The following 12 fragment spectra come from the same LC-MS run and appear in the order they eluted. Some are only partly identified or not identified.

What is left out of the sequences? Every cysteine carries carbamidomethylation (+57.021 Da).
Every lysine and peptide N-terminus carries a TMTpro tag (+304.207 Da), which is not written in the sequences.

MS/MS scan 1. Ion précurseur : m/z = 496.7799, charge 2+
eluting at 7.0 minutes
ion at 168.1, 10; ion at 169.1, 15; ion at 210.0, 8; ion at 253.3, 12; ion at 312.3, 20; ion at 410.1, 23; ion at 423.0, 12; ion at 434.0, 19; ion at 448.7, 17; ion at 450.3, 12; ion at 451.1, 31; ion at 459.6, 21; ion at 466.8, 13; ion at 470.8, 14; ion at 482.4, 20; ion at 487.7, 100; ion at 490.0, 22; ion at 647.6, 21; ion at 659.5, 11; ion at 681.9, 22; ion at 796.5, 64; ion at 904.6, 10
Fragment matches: -
Ranked matches: none found

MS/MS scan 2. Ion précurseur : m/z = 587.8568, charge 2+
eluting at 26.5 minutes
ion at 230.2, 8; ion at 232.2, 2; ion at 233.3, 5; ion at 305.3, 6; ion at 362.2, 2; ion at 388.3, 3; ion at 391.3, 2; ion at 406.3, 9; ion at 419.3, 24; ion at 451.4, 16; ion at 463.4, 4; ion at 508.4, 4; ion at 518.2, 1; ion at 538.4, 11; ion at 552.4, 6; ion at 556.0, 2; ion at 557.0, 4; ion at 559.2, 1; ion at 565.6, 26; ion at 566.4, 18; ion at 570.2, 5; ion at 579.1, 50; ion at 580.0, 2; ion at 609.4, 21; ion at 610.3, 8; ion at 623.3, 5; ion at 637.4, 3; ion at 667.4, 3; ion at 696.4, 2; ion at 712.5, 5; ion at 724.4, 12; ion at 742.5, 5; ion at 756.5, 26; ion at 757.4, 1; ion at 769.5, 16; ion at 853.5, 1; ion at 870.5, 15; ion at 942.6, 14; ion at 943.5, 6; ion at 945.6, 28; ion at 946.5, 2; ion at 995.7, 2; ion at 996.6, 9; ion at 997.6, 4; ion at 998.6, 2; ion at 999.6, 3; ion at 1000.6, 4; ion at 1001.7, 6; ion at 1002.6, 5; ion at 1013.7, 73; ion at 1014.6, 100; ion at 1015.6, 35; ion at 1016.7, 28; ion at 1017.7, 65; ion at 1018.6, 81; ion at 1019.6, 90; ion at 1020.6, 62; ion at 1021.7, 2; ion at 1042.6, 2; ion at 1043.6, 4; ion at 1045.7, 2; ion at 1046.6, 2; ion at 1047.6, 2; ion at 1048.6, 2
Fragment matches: 232.2 = y2+, 388.3 = y3+, 406.3 = b1+, 579.1 = precursor-H2O++, 769.5 = y6+, 1000.6 = b6+
Ranked matches:
1. TPQRRGR | 50%
2. TGRAPRGR | 10%
3. other | 40%

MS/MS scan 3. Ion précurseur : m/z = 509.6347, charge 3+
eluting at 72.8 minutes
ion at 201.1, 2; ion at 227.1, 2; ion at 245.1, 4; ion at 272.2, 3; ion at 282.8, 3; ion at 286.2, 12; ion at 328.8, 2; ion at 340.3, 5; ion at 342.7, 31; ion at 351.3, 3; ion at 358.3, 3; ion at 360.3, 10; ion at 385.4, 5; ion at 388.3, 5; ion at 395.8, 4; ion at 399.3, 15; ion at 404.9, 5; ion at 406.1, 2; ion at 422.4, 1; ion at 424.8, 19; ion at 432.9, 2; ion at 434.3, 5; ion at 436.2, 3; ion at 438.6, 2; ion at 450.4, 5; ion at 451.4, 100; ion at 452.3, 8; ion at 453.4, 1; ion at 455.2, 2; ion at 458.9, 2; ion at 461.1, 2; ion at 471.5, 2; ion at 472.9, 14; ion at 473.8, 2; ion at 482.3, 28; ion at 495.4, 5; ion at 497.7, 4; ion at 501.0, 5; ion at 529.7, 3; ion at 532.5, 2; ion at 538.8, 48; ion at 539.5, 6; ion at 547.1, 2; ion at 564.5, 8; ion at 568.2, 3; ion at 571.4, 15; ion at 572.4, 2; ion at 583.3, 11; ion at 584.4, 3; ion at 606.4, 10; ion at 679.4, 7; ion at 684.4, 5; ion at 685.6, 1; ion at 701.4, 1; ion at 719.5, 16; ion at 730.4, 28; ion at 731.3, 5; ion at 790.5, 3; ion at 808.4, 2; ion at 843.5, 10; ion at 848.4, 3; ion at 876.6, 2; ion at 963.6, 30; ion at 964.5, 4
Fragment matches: 282.8 = y2++, 340.3 = y3++, 351.3 = b4-H2O++, 360.3 = b4++, 404.9 = y4++, 424.8 = b5++, 434.3 = y1-NH3+, 451.4 = y1+, 452.3 = y1+ M+1, 482.3 = b6++, 538.8 = b7++, 564.5 = y2+, 606.4 = b3+, 679.4 = y3+, 719.5 = b4+, 790.5 = y4-H2O+, 963.6 = b6+, 964.5 = b6+ M+1
Ranked matches:
1. AETLEDLK | 85%
2. other | 15%
Molecular formula: C55[13C]14H117N11[15N]4O22
Precursor error: -1.7 ppm
Matched intensity: 56%
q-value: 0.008
Protein's organism: Homo sapiens
Order not fixed by the main ion series: A1-T3

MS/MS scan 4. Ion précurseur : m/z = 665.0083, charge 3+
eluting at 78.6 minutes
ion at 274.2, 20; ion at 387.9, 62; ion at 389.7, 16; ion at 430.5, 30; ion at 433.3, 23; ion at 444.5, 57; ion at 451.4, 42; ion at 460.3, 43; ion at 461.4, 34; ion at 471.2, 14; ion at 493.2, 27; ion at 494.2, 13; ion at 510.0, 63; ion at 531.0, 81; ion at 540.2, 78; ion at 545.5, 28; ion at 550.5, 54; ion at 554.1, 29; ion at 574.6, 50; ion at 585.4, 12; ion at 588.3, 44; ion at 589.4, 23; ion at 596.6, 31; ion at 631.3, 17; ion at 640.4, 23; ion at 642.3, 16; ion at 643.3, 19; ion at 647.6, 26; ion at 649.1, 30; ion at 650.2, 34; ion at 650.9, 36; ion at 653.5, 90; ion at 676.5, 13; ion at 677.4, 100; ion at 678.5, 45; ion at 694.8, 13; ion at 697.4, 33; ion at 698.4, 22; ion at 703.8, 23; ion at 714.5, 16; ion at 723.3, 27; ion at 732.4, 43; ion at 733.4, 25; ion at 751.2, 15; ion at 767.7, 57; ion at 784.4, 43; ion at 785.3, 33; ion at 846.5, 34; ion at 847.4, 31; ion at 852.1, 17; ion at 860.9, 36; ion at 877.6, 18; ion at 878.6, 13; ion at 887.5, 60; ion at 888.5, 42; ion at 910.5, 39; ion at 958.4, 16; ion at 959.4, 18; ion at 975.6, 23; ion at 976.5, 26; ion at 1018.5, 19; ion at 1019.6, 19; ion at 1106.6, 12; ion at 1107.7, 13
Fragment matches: 274.2 = y2+, 433.3 = a2+, 460.3 = y3+, 554.1 = y10++, 574.6 = b8++, 588.3 = y5+, 589.4 = y5+ M+1, 631.3 = b9++, 650.9 = b10-H2O++, 677.4 = b4+, 678.5 = b4+ M+1, 714.5 = y13-H2O++ or y7-H2O+, 732.4 = y7+, 733.4 = y7+ M+1, 767.7 = b13++, 846.5 = y8+, 860.9 = b14++, 887.5 = b6+, 888.5 = b6+ M+1, 958.4 = y9-NH3+, 975.6 = y9+, 1018.5 = b7+, 1106.6 = y10+
Ranked matches:
1. GVSEPLMENGSGAWVR | 99%
Molecular formula: C80[13C]7H138N22[15N]2O27S
Precursor error: -1.4 ppm
Matched intensity: 38%
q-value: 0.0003
Protein's organism: Homo sapiens
Order not fixed by the main ion series: G1-E4, P5-L6, G10-S11, G12-A13, V15-R16

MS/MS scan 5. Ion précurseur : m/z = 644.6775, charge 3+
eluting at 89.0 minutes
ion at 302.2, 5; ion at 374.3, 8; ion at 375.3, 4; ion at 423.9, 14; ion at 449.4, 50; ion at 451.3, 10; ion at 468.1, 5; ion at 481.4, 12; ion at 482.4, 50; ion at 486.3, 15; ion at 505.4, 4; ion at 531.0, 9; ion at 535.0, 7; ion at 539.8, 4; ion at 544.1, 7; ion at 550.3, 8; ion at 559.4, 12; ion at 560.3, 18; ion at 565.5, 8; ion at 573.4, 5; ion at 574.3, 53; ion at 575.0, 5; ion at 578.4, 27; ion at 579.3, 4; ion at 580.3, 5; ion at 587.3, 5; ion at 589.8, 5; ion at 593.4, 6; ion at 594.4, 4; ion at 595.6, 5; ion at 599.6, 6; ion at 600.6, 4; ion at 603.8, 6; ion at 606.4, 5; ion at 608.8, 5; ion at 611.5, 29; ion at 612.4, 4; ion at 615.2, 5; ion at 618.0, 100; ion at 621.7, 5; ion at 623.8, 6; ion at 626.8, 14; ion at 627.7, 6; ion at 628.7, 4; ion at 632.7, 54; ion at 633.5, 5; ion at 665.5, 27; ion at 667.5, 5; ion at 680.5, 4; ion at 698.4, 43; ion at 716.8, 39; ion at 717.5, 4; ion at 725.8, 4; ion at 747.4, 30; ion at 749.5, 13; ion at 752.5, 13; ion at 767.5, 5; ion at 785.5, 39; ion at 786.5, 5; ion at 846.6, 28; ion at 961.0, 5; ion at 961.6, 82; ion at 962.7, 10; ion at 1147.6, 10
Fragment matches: -
Ranked matches: no confident match

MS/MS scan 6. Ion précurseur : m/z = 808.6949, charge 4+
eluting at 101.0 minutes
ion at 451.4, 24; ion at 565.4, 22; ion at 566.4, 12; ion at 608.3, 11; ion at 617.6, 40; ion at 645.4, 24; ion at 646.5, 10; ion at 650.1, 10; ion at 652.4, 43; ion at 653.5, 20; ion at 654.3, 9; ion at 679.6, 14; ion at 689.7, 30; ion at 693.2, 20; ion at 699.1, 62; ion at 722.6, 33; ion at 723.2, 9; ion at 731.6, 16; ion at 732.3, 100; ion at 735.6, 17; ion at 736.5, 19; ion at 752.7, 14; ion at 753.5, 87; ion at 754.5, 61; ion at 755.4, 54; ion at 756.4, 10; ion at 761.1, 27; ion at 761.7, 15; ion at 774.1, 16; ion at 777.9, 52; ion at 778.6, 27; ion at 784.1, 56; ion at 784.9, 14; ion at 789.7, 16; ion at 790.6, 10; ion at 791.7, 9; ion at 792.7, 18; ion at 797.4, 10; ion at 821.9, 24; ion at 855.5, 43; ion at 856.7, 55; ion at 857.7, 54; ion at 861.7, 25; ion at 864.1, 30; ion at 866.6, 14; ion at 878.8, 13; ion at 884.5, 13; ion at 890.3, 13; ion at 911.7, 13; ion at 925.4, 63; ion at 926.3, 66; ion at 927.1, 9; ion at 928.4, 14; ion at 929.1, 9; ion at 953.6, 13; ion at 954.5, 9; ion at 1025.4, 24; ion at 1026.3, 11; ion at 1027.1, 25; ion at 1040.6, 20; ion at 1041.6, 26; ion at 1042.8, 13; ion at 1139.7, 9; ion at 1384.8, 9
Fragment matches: 451.4 = y1+, 565.4 = y2+, 645.4 = b3+, 646.5 = b3+ M+1, 652.4 = y3+, 653.5 = y3+ M+1, 736.5 = y4-NH3+, 753.5 = y4+, 789.7 = b19+++, 856.7 = b13++, 866.6 = y5+, 884.5 = b5-H2O+, 925.4 = b14++, 953.6 = y6+, 954.5 = y6+ M+1, 1040.6 = y7+, 1139.7 = y8+
Ranked matches:
1. NPETRPSAAQLLEHPFVSSITSNK | 99%
Molecular formula: C130[13C]14H233N35[15N]4O44
Precursor error: -1.2 ppm
Matched intensity: 28%
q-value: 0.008
Protein's organism: Homo sapiens
Order not fixed by the main ion series: N1-E3, T4-E13, P15-F16

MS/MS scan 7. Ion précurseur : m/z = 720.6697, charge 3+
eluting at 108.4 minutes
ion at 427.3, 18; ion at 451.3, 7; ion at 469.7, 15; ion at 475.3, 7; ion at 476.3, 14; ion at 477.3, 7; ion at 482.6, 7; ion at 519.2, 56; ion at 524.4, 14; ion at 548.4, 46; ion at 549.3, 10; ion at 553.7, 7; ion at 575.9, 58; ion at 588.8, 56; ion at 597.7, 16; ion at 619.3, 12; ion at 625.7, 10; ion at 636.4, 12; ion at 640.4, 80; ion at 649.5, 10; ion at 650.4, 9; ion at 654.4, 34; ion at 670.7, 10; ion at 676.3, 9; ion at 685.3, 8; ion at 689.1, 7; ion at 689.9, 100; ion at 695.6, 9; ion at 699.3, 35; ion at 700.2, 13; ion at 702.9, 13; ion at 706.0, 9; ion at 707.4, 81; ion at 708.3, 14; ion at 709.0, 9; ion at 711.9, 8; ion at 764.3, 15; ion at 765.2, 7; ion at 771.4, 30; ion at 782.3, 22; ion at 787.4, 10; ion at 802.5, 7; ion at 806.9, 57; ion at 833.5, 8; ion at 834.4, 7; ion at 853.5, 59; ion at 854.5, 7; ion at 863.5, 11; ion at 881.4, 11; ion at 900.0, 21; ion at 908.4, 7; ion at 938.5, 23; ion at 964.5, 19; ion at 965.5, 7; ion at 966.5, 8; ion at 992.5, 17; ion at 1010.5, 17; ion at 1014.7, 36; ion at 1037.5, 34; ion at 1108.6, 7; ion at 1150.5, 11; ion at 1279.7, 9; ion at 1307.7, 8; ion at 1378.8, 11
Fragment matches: -
Ranked matches: not identified

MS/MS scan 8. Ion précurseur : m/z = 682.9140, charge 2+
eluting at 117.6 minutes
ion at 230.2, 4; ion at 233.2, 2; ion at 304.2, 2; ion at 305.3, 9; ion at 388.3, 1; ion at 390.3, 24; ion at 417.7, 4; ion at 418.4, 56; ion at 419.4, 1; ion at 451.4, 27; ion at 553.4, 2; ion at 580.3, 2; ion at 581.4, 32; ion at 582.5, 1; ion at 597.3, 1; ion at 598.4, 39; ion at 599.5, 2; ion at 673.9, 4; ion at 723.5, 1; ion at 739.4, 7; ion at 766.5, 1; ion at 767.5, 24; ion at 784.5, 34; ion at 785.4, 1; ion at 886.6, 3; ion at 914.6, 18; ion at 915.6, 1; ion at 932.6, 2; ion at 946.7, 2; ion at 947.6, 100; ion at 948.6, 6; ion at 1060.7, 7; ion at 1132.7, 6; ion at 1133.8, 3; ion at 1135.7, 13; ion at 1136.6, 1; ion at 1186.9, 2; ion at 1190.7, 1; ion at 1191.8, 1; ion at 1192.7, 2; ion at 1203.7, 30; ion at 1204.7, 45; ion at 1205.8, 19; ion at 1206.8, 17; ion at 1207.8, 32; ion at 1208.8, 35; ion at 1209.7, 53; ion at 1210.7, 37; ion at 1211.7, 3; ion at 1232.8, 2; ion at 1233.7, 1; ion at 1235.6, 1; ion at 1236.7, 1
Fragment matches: -
Ranked matches: no confident match

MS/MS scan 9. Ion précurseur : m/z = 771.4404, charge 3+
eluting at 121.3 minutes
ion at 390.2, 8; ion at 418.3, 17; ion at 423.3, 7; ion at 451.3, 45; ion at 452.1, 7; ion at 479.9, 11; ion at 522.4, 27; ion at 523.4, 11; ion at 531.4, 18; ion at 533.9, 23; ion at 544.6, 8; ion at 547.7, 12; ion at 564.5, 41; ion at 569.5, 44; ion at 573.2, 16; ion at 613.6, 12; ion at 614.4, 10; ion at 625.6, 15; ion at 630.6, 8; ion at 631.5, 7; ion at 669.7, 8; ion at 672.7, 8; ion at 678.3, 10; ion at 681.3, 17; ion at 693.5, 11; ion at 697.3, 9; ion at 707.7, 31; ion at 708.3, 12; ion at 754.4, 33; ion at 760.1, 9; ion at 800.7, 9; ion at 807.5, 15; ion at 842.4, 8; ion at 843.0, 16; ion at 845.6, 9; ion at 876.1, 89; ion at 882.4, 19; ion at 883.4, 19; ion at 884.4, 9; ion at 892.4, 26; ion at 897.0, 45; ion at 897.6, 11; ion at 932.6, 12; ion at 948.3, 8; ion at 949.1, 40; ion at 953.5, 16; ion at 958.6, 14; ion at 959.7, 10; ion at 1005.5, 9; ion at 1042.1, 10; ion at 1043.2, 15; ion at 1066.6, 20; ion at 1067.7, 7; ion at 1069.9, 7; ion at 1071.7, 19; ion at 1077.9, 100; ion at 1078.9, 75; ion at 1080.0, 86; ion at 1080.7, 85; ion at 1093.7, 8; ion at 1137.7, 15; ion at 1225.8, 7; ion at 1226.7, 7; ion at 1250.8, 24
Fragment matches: -
Ranked matches: no confident match

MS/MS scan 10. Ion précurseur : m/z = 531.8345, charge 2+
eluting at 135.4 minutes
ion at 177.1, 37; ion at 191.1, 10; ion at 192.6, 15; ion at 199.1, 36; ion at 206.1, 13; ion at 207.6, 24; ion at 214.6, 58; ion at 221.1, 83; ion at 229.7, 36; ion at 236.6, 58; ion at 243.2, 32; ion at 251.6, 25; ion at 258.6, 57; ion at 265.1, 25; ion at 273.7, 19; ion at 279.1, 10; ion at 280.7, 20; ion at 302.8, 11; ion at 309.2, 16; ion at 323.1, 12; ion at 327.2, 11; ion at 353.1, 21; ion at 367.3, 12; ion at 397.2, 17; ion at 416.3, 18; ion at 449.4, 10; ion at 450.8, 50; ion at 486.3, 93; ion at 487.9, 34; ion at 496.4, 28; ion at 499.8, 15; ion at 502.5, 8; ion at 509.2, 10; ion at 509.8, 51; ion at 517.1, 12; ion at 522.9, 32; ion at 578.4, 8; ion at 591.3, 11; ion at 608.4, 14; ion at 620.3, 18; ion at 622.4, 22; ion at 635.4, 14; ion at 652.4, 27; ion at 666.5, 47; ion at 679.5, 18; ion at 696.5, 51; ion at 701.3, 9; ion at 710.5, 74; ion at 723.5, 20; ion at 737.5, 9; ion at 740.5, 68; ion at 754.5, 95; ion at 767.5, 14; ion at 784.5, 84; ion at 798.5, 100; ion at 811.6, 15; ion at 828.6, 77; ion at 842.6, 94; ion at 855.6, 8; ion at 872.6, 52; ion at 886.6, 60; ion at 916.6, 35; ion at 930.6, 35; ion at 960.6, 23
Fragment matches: -
Ranked matches: not identified

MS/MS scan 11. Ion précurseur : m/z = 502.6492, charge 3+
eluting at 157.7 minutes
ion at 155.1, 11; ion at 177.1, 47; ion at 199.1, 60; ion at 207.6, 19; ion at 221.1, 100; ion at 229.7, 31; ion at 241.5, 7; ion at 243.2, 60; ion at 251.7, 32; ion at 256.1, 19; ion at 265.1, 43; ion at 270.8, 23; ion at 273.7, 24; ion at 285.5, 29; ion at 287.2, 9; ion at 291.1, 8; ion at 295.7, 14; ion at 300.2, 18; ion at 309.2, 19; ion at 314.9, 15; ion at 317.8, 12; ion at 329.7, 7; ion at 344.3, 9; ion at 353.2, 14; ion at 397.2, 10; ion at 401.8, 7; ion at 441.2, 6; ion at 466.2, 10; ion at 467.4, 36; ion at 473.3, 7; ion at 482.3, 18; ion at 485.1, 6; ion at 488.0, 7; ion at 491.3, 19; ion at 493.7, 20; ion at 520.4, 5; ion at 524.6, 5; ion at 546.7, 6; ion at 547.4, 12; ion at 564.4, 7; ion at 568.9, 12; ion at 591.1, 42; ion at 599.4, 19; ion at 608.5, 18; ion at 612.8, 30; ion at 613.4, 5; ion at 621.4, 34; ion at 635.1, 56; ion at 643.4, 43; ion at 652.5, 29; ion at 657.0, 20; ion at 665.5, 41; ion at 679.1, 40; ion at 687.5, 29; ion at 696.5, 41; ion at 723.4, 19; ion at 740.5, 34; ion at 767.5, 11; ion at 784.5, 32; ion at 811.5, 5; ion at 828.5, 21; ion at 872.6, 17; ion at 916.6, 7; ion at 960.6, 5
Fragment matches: -
Ranked matches: unidentified

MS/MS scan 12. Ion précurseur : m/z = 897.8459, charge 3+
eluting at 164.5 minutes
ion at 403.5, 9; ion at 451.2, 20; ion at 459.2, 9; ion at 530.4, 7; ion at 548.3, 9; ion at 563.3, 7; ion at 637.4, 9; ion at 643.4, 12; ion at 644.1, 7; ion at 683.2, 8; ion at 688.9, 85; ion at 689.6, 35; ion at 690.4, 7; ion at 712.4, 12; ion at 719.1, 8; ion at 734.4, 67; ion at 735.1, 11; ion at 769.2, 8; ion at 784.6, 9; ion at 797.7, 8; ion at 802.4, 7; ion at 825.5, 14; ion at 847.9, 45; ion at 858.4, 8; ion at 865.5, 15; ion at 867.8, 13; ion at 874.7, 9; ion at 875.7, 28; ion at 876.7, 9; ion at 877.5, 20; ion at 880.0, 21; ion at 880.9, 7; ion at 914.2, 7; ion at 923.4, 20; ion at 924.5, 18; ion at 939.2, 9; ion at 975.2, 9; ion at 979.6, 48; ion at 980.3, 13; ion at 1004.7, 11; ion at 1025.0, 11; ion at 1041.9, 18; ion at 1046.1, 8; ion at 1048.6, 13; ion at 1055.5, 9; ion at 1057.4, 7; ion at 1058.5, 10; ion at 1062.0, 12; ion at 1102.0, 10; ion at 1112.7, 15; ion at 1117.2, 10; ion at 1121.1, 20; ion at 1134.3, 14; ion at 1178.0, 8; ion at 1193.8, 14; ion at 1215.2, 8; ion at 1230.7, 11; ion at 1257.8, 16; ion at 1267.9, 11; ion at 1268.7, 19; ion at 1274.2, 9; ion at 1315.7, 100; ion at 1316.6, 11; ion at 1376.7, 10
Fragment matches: 451.2 = y1+, 563.3 = y2-NH3+, 637.4 = y3+, 688.9 = y7++, 712.4 = b3+, 734.4 = y4+, 825.5 = b4+, 875.7 = y10-H2O++, 914.2 = b10-H2O++, 979.6 = b11++, 1046.1 = y13-H2O++, 1121.1 = b14++, 1315.7 = b8+, 1316.6 = b8+ M+1
Ranked matches:
1. MFEIVFEDPKIPGEK | 95%
Molecular formula: C107[13C]21H202N20[15N]6O33S
Precursor error: -0.6 ppm
Matched intensity: 41%
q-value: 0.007
Protein's organism: Homo sapiens
Order not fixed by the main ion series: M1-E3, V5-D8, P9-I11, G13-E14

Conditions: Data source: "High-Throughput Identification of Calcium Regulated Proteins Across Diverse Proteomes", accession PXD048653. The sample material stems from Homo sapiens. Sample conditions: strain: HEK293T; material: cell lysate, soluble fraction after heating; treatment: thermal gradient 42-62 °C (PISA); fraction: 2. Protease used: trypsin. Which instrument and fragmentation? Orbitrap Eclipse and CID. Fragment masses are of low resolution, good to about 0.5 m/z.